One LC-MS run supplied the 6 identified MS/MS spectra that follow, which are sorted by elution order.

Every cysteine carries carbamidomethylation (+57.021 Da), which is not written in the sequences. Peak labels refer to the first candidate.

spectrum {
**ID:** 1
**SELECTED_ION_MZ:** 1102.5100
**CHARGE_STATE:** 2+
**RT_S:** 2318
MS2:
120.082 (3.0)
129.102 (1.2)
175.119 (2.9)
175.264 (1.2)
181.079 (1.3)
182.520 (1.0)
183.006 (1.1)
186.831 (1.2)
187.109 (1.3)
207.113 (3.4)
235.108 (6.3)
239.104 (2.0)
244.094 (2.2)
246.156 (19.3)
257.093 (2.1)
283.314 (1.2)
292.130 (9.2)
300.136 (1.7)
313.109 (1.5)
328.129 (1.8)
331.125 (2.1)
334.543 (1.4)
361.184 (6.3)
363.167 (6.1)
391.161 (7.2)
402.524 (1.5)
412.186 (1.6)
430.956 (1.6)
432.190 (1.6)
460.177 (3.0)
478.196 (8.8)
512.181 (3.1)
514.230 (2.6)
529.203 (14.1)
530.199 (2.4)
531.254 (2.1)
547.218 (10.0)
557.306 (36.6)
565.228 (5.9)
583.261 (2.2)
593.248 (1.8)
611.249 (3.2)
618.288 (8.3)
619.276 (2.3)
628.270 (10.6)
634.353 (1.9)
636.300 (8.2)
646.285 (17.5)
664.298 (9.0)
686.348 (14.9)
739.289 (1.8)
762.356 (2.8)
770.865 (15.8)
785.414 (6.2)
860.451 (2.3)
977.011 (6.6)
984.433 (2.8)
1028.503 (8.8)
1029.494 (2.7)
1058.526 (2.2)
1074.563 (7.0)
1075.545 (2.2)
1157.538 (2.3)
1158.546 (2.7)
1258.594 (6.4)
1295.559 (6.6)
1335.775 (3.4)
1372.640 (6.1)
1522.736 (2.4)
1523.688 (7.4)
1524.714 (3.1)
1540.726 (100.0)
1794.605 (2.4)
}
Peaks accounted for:
y1 +R 175.119
y2 +A 246.156
y3 +D 361.184
y5 +PV 557.306
y6 +E 686.348
y7 +V 785.414
y9 +NE 1028.503
y10 +E 1157.538
y11 +T 1258.594
y12 +N 1372.640
y14 +PA 1540.726
y14++ 770.865
b2 +SF 235.108
b3 +G 292.130
b4 +A 363.167
b5 +D 478.196
b6 +S 565.228
b7 +V 664.298
y14-NH3 1523.688
y14-NH3++ 762.356
b6-H2O 547.218
b7-H2O 646.285
a2 207.113
a7 636.300
int(SV) 187.109
int(EN) 244.094
int(GADS) 331.125
int(FGAD) 391.161
imm. F 120.082
y10 13C 1158.546
Candidates, best first:
  SFGADSVPANTENEVEPVDAR	99%
Calculated mass: 2203.0029 Da; Order taken from the database: S1-F2, P8-A9, N13-E14, P17-V18

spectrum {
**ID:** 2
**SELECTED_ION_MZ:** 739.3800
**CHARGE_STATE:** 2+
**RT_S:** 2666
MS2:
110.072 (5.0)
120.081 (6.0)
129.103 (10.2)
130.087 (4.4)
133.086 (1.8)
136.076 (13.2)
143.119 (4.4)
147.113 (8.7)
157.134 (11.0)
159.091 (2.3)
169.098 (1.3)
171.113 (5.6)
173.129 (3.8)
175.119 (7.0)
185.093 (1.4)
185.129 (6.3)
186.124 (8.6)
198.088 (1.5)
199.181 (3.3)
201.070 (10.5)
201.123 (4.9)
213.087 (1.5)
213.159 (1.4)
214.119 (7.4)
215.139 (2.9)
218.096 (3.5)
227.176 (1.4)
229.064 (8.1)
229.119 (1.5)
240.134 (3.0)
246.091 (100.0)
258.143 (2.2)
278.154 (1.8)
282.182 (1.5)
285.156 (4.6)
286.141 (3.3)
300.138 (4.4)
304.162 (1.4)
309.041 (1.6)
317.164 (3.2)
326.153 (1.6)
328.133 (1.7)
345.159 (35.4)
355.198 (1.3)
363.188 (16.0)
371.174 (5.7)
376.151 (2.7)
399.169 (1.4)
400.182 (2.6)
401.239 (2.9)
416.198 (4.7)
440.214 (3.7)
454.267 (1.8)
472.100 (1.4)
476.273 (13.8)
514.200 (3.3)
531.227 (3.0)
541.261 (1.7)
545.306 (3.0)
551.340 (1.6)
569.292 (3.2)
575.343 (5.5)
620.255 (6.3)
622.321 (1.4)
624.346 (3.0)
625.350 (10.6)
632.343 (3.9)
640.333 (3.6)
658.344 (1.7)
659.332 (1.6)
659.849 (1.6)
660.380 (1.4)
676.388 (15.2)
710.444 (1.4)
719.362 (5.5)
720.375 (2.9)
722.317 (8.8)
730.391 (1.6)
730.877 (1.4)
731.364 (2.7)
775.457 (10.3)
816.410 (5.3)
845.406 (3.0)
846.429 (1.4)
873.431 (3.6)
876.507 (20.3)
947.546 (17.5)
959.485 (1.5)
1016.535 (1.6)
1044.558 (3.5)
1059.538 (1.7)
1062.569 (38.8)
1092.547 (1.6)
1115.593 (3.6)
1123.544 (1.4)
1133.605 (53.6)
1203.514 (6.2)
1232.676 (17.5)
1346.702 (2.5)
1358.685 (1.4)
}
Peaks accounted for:
y1 +K 147.113
y3 +SE 363.188
y4 +I 476.273
y5 +V 575.343
y6 +T 676.388
y7 +V 775.457
y8 +T 876.507
y9 +A 947.546
y10 +D 1062.569
y11 +A 1133.605
y12 +V 1232.676
b2 +MN 246.091
b3 +V 345.159
b4 +A 416.198
b5 +D 531.227
y1-H2O 129.103
y1-NH3 130.087
y2-H2O 258.143
y10-H2O 1044.558
b2-NH3 229.064
b3-NH3 328.133
b4-NH3 399.169
b5-NH3 514.200
a2 218.096
a3 317.164
parent-NH3++ 730.877
int(VA-CO) 143.119
int(VA) 171.113
int(TV-CO) 173.129
int(NV-CO) 186.124
int(TV) 201.123
int(VI) 213.159
int(NV) 214.119
int(NVA) 285.156
int(VAD) 286.141
int(NVAD) 400.182
int(TVTV) 401.239
Candidates, best first:
  MNVADATVTVISEK	99%
Calculated mass: 1476.7494 Da; Order taken from the database: M1-N2, S12-E13

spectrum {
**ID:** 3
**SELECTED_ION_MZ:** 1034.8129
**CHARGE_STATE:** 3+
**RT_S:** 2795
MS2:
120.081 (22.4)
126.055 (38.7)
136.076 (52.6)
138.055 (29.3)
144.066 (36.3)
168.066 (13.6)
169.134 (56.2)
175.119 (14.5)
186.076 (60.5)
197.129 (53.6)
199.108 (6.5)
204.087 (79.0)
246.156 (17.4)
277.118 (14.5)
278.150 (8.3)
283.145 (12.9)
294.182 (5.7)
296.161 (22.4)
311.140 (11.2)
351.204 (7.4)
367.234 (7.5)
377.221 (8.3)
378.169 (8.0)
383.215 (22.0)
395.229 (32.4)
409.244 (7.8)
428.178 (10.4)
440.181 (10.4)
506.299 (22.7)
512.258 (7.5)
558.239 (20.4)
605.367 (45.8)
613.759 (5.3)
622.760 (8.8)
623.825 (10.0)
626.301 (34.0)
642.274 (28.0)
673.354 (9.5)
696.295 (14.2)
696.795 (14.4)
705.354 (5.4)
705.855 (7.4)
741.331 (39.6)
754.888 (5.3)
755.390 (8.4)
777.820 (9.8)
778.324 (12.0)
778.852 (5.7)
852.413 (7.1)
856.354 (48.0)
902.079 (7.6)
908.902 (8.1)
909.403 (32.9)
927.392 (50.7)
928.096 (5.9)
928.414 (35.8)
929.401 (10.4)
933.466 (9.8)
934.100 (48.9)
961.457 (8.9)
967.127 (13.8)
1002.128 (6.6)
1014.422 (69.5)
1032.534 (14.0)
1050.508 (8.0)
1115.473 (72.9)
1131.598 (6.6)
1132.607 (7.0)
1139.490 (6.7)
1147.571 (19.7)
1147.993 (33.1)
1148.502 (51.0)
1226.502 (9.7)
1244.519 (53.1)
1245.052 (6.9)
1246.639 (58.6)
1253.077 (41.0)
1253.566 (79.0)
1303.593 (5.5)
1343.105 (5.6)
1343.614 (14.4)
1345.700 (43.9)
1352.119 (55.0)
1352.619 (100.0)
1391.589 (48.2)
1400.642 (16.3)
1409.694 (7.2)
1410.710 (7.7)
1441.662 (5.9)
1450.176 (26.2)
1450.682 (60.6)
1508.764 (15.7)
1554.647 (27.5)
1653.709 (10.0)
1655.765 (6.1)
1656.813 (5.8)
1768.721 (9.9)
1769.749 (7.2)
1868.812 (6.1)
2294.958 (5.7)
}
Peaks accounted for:
y1 +R 175.119
y2 +A 246.156
y3 +H 383.215
y4 +E 512.258
y5 +N 626.301
y6 +D 741.331
y7 +D 856.354
y8 +A 927.392
y9 +S 1014.422
y10 +T 1115.473
y10++ 558.239
y11 +E 1244.519
y11++ 622.760
y12 +F 1391.589
y12++ 696.295
y13 +Y 1554.647
y13++ 777.820
y14 +V 1653.709
y15 +D 1768.721
y20 2294.958
y20++ 1147.993
y22++ +PL 1253.077
y23++ +T 1303.593
y24++ +P 1352.119
y25++ +P 1400.642
y25+++ 934.100
y11-H2O 1226.502
y11-H2O++ 613.759
y20-NH3++ 1139.490
y24-H2O++ 1343.105
y24-NH3++ 1343.614
int(PPT-H2O) 278.150
int(PPT) 296.161
int(DVY) 378.169
int(IPPT) 409.244
int(PTND) 428.178
int(YFE) 440.181
int(PPTPL) 506.299
int(PTNDVD) 642.274
imm. F 120.081
imm. Y 136.076
y12++ 13C 696.795
y13++ 13C 778.324
y20++ 13C 1148.502
y24++ 13C 1352.619
Candidates, best first:
  (ac)-M(ox)IPPTPLPTNDVDVYFETSADDNEHAR	99%
Calculated mass: 3101.3924 Da; Order taken from the database: M1-I2, P6-L7, P8-V12

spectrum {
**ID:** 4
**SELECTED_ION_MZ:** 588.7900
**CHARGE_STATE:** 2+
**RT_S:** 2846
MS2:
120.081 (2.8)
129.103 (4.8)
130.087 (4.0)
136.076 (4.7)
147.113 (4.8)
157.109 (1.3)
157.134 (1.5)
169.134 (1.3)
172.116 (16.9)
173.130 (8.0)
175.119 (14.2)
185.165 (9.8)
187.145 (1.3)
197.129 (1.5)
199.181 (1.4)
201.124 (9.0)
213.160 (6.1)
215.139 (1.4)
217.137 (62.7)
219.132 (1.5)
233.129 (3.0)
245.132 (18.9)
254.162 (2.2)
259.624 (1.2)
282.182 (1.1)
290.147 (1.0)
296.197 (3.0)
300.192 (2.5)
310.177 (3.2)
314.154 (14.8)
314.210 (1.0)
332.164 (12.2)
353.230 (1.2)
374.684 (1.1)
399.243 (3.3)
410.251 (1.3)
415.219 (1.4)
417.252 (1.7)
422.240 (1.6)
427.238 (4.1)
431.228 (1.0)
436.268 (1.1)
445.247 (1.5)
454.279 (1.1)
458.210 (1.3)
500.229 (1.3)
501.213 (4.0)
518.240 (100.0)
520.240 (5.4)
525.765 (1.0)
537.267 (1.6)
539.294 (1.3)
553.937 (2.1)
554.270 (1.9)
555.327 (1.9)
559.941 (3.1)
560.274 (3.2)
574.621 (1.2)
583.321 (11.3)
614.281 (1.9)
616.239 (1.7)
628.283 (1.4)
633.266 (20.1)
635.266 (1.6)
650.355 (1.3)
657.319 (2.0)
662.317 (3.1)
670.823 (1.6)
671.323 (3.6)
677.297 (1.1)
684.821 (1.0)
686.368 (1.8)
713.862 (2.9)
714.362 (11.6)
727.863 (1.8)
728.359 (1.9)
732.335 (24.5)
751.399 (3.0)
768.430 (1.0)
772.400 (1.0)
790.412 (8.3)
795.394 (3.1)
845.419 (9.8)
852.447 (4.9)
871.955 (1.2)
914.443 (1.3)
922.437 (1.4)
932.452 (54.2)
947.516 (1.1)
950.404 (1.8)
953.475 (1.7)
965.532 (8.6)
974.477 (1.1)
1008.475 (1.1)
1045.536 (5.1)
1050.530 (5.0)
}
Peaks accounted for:
y1 +R 175.119
y2 +D 290.147
y4 +PM 518.240
y5 +D 633.266
y6 +V 732.335
y7 +L 845.419
y8 +S 932.452
y9 +L 1045.536
b2 +ML 245.132
b3 +S 332.164
b4 +L 445.247
y1-H2O 157.109
y4-H2O 500.229
y4-NH3 501.213
y5-NH3 616.239
y8-H2O 914.443
b3-H2O 314.154
b4-H2O 427.238
a2 217.137
a4 417.252
int(LS-CO) 173.130
int(LV-CO) 185.165
int(LS) 201.124
int(LV) 213.160
int(SLV-H2O) 282.182
int(LSL-H2O) 296.197
int(SLV) 300.192
int(LSL) 314.210
int(SLVD) 415.219
Candidates, best first:
  MLSLVDPMDR	99%
Calculated mass: 1175.5679 Da; Order taken from the database: P7-M8

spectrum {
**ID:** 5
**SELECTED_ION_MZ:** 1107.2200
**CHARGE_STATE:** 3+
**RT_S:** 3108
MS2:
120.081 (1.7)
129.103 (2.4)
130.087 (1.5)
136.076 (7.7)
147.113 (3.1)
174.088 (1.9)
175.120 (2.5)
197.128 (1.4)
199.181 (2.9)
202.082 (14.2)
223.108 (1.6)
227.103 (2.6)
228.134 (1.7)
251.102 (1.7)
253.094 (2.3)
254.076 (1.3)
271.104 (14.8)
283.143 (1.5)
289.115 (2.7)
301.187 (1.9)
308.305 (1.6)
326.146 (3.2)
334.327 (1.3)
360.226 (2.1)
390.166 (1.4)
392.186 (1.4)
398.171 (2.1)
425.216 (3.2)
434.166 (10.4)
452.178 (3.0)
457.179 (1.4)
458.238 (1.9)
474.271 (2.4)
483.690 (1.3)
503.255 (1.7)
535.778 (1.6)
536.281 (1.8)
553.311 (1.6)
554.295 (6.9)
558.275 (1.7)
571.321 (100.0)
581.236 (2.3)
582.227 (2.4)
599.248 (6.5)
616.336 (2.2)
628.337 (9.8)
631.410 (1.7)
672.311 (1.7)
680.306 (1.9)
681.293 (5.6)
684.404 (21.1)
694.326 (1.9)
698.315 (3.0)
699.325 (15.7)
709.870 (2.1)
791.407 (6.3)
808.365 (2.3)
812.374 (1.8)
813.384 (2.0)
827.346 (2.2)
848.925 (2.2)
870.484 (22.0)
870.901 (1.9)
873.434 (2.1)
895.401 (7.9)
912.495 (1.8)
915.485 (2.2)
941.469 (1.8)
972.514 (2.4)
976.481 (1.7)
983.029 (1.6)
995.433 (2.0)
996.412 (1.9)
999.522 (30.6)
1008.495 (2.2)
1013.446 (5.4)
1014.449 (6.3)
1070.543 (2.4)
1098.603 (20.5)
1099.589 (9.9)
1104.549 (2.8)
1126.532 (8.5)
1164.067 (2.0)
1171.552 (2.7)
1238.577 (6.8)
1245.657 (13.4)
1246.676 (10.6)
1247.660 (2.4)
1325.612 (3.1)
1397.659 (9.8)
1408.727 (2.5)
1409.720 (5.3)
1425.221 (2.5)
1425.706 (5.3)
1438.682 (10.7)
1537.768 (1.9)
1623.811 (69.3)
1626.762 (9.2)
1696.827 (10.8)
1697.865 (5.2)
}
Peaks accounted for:
y1 +K 147.113
y3 +NV 360.226
y4 +N 474.271
y5 +P 571.321
y6 +I 684.404
y7 +W 870.484
y8 +E 999.522
y9 +V 1098.603
y10 +F 1245.657
b26++ 1537.768
y1-H2O 129.103
y1-NH3 130.087
y5-NH3 554.295
b7-NH3 812.374
int(NSS-H2O) 271.104
int(NSS) 289.115
int(PNN) 326.146
int(PNNV) 425.216
imm. F 120.081
Candidates, best first:
  TKEVDQQLLSVQTRNSSCFVEWIPNNVK	90%
Calculated mass: 3318.6667 Da; Order taken from the database: T1-C18

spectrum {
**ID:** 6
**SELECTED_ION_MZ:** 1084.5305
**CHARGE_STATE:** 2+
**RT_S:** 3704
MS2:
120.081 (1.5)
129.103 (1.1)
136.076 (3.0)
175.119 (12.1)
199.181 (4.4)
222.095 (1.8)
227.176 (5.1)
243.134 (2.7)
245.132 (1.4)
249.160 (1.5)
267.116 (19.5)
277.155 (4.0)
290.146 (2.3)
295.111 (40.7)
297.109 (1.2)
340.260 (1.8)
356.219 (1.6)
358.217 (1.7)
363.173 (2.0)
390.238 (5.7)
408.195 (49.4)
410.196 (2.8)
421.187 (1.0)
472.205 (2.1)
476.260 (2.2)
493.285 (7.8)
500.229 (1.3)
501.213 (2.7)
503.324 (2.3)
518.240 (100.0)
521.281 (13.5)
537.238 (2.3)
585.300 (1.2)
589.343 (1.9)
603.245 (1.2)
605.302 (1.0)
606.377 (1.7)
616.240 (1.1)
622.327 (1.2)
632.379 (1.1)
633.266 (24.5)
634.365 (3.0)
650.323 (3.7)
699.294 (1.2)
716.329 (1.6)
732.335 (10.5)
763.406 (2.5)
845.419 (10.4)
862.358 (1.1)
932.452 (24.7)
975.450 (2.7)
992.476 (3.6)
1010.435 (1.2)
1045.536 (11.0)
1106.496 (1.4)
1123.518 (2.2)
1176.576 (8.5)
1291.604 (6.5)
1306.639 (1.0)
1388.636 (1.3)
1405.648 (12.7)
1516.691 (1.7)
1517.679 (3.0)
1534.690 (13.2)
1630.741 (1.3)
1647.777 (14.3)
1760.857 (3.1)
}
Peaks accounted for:
y1 +R 175.119
y2 +D 290.146
y3 +M 421.187
y4 +P 518.240
y5 +D 633.266
y6 +V 732.335
y7 +L 845.419
y8 +S 932.452
y9 +L 1045.536
y10 +M 1176.576
y11 +D 1291.604
y12 +N 1405.648
y13 +E 1534.690
y14 +L 1647.777
y15 +I 1760.857
b2 +MY 295.111
b3 +L 408.195
b4 +I 521.281
b5 +L 634.365
b6 +E 763.406
b8 +ND 992.476
b9 +M 1123.518
y4-H2O 500.229
y4-NH3 501.213
y5-NH3 616.240
y13-H2O 1516.691
y14-NH3 1630.741
b8-NH3 975.450
b9-NH3 1106.496
a2 267.116
a4 493.285
int(LI-CO) 199.181
int(LI) 227.176
int(LE) 243.134
int(ML) 245.132
int(YL-CO) 249.160
int(YL) 277.155
int(LIL) 340.260
int(ILE) 356.219
int(YLI) 390.238
int(LEND) 472.205
int(YLIL) 503.324
imm. Y 136.076
Candidates, best first:
  MYLILENDMLSLVDPMDR	99%
Calculated mass: 2167.0363 Da; Order taken from the database: M1-Y2

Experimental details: The sample was prepared from Homo sapiens. Acquired with HCD fragmentation.